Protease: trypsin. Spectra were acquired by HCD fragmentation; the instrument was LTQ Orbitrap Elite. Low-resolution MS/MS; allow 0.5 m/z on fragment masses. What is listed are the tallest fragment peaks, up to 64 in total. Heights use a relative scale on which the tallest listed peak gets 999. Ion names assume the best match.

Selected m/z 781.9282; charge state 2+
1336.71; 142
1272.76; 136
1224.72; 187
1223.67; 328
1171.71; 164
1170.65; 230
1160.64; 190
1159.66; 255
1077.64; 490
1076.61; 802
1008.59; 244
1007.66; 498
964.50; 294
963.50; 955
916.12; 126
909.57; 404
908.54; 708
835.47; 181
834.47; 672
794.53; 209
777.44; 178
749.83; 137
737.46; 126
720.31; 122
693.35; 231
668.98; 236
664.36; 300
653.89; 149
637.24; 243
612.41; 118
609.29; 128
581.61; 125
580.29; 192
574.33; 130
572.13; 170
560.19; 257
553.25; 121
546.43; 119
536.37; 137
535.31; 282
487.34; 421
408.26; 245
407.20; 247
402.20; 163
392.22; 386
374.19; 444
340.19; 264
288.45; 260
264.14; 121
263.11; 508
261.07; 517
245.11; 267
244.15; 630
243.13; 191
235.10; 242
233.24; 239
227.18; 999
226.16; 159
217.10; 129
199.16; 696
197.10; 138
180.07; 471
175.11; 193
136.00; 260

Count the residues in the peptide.
13 residues in total.

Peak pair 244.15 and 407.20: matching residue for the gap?
Between the peaks lies a gap of 163.05, matching tyrosine (Y), for which the residue mass is 163.06.

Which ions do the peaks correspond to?
244.15 = y2, 407.20 = y3, 535.31 = y4, 664.36 = y5, 777.44 = y6, 834.47 = y7, 963.50 = y8, 1076.61 = y9, 1223.67 = y10, 612.41 = y10^2, 1336.71 = y11, 668.98 = y11^2, 227.18 = b2, 340.19 = b3, 487.34 = b4, 226.16 = y2-H2O, 199.16 = a2, 136.00 = imm. Y, 835.47 = y7 iso1, 964.50 = y8 iso1, 1077.64 = y9 iso1, 1224.72 = y10 iso1

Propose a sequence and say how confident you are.
LLIM(ox)IEGIEQYPK [99%]

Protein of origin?
cellulase (Ccel_0740, B8I7W1, Ruminiclostridium cellulolyticum), residues 265 to 277.